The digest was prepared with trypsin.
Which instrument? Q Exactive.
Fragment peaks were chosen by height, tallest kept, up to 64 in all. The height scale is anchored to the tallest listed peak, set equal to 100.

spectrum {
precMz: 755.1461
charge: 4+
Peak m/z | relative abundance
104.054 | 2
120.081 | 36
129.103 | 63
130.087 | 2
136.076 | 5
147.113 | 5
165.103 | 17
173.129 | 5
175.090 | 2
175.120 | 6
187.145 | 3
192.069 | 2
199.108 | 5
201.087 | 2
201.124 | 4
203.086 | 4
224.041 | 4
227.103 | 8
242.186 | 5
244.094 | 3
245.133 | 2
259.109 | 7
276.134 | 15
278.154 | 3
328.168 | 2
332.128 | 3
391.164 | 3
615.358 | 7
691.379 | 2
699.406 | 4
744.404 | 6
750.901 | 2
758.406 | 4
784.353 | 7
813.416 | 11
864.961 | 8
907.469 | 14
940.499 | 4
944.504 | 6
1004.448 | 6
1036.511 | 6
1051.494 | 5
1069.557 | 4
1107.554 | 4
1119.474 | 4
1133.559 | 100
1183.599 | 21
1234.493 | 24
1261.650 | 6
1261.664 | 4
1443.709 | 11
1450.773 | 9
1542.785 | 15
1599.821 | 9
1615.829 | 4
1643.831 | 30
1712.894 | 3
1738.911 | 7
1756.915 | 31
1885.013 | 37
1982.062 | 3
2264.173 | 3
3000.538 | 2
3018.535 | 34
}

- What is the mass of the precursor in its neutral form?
  3016.555 Da, where the mass equals 4 times (m/z − 1.00728).

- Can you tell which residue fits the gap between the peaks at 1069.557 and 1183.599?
  The interval measures 114.042 and matches asparagine (N), residue mass 114.043.

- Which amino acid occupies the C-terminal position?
  That is arginine (R).

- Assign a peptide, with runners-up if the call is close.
  1. RLGVRGDWENPYVTLKPEYEAQQIR: almost certain, 99%

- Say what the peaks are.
  1133.559 y9, 1885.013 b16, 1756.915 b15, 1643.831 b14, 1183.599 b10, 1542.785 b13, 907.469 y7, 1443.709 b12, 813.416 b14-H2O++, 227.103 int PE, 615.358 y5, 1738.911 b15-H2O, 744.404 y6, 1036.511 y8, 175.120 y1, 1261.650 y10, 136.076 imm. Y, 199.108 int PE-CO, 242.186 int LK, 173.129 int VT-CO, 1615.829 a14, 1069.557 b9, 201.124 int VT, 1982.062 b17, 244.094 int EN, 201.087 int EA

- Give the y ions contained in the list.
  y1, y5, y6, y7, y8, y9 and y10.